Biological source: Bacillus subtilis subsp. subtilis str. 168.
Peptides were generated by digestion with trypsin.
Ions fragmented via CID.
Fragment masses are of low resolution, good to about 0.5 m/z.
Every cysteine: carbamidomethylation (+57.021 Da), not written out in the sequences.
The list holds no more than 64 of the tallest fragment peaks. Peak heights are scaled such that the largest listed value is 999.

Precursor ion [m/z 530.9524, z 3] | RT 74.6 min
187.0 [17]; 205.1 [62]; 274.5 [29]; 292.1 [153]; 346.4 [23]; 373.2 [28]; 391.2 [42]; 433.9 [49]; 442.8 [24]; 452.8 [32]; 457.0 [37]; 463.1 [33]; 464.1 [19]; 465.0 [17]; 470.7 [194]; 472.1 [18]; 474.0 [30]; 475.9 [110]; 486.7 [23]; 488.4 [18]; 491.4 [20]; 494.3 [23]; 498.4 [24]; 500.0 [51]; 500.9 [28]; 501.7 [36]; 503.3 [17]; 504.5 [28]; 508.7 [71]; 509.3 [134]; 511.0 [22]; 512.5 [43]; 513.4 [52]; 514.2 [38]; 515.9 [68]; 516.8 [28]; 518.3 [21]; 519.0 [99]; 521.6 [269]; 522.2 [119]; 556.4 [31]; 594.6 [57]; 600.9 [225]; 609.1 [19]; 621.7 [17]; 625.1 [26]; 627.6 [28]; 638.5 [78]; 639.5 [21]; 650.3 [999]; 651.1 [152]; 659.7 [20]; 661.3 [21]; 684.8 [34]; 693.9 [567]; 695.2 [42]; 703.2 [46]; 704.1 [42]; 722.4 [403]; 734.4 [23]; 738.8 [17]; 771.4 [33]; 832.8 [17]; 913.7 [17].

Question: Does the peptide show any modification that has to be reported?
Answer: None.

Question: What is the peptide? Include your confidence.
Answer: RARQMALLPYVSGE [near certain, 99%]

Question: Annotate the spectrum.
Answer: 650.3 (b11 2+) | 693.9 (b12 2+) | 722.4 (b13 2+) | 600.9 (b10 2+) | 470.7 (b8 2+) | 292.1 (y3) | 205.1 (y2) | 391.2 (y4) | 373.2 (y4-H2O) | 494.3 (b4-H2O)

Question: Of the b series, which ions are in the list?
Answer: b8, b10, b11, b12 and b13.

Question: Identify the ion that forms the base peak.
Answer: For m/z 650.3, the assignment is b11 2+: the first 11 residues (RARQMALLPYV), charge 2+.

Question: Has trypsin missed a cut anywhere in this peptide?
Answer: 2 skipped, after R1 and R3.

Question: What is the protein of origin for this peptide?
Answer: Small ribosomal subunit protein bS18 (rpsR, P21475), residues 66 to 79.